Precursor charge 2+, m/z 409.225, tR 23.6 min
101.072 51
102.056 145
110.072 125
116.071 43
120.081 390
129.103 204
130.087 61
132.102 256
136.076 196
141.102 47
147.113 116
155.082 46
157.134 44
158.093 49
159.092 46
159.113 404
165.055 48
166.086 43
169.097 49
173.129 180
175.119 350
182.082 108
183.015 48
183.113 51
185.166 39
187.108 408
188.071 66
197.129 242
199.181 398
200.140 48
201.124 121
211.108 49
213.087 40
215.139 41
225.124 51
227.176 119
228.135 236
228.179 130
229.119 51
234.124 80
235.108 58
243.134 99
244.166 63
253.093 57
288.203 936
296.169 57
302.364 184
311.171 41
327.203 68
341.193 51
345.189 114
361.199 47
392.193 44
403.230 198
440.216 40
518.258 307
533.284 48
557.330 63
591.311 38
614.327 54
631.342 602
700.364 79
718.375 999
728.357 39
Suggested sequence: VSLDDLR (0.99)
Molecular formula: C34H60N10O13
Matched intensity: 50%
Bonds covered: 6 of 6
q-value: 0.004
Observed mass: 816.435 Da
Termini: one end was not made by the enzyme
Stretches of unproven order: none
Assignments: 158.09 is y1-NH3, 159.11 is a2, 169.10 is b2-H2O, 173.13 is internal-SL-CO, 175.12 is y1, 183.11 is internal-SL-H2O, 187.11 is b2, 201.12 is internal-SL, 229.12 is internal-LD, 288.20 is y2, 403.23 is y3, 518.26 is y4, 631.34 is y5, 700.36 is y6-H2O, 718.38 is y6

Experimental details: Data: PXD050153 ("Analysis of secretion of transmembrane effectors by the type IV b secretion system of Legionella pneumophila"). This one is from Legionella pneumophila. The protease used was trypsin. These are HCD spectra acquired on Q Exactive.